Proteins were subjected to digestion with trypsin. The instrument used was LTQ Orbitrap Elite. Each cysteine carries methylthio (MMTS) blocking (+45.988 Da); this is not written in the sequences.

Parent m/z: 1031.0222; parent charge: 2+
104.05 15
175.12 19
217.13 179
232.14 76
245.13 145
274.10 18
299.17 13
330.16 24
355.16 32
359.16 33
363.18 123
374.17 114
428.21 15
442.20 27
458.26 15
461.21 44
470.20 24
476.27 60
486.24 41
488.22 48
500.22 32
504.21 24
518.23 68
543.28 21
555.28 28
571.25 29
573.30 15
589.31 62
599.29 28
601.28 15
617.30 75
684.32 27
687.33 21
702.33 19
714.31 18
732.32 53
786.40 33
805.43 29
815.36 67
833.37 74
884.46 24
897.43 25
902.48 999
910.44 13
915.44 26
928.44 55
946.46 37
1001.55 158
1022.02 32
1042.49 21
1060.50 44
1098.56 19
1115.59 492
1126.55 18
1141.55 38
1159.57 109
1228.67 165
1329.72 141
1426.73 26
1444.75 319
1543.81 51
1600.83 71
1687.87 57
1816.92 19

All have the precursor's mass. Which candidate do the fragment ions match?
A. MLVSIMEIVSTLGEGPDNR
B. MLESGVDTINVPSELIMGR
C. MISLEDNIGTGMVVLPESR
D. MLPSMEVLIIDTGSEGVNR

B, that is, MLESGVDTINVPSELIMGR. Looking at matched b and y ions, we get 3 for A, 25 for B, 4 for C and 3 for D.

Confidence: 0.99
Annotated peaks: y8 at 902.48 | y10 at 1115.59 | y13 at 1444.75 | y11 at 1228.67 | y9 at 1001.55 | b2 at 245.13 | y12 at 1329.72 | y3 at 363.18 | b3 at 374.17 | b11 at 1159.57 | y2 at 232.14 | b6 at 617.30 | b8 at 833.37 | y15 at 1600.83 | b5 at 518.23 | b8-18 at 815.36 | y4 at 476.27 | y16 at 1687.87 | b9-18 at 928.44 | b7 at 732.32 | y14 at 1543.81 | b4 at 461.21 | b10 at 1060.50 | b11-18 at 1141.55 | b9 at 946.46 | SGVD internal at 359.16 | prec-18^2 at 1022.02 | b5-18 at 500.22 | y7 at 805.43 | b6-18 at 599.29 | y13-18 at 1426.73 | y8-18 at 884.46 | b10-18 at 1042.49 | y17 at 1816.92 | y10-17 at 1098.56 | y1 at 175.12 | ESG internal at 274.10 | b7-18 at 714.31 | imm. M at 104.05 | y4-18 at 458.26